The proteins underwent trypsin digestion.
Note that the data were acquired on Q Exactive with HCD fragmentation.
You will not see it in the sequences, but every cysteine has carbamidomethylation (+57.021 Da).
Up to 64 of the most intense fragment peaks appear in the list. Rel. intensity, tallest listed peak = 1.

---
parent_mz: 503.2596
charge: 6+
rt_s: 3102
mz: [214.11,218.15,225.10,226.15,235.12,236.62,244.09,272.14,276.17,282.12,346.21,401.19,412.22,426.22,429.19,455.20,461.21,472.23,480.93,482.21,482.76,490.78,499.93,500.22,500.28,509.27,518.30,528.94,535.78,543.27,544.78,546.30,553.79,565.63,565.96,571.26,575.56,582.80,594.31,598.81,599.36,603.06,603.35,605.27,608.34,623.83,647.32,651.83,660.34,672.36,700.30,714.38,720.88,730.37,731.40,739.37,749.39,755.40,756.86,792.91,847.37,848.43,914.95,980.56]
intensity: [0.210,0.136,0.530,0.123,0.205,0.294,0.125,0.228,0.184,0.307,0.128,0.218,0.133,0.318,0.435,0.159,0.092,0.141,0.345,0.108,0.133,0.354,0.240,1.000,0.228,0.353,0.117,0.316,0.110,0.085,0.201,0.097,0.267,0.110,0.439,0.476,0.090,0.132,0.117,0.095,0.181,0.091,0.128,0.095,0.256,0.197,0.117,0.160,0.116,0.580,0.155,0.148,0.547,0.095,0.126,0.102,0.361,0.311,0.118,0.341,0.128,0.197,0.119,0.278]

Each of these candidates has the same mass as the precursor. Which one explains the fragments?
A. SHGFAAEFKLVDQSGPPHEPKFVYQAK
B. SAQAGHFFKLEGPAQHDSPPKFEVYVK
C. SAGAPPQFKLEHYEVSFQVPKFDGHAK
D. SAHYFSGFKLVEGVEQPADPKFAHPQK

Answer: A

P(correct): 99%
What each peak is:
| m/z | ion |
|---|---|
| 218.15 | y2 |
| 225.10 | b2 |
| 226.15 | int(PK) |
| 235.12 | int(PH) |
| 244.09 | int(DQ) |
| 276.17 | int(FK) |
| 282.12 | b3 |
| 346.21 | y3 |
| 401.19 | a4 |
| 429.19 | b4 |
| 461.21 | int(PPHE) |
| 472.23 | a5 |
| 480.93 | y12^3+ |
| 482.21 | b5-H2O |
| 490.78 | y8^2+ |
| 499.93 | y13^3+ |
| 500.22 | b5 |
| 509.27 | y4 |
| 518.30 | int(EFKL) |
| 528.94 | y14^3+ |
| 535.78 | b10-H2O^2+ |
| 543.27 | a6 |
| 544.78 | b10^2+ |
| 546.30 | y9-H2O^2+ |
| 571.26 | b6 |
| 594.31 | b11^2+ |
| 608.34 | y5 |
| 623.83 | y10^2+ |
| 651.83 | b12^2+ |
| 672.36 | y11^2+ |
| 700.30 | b7 |
| 720.88 | y12^2+ |
| 749.39 | y13^2+ |
| 755.40 | y6 |
| 792.91 | y14^2+ |
| 847.37 | b8 |
| 848.43 | y15-NH3^2+ |
| 980.56 | y8 |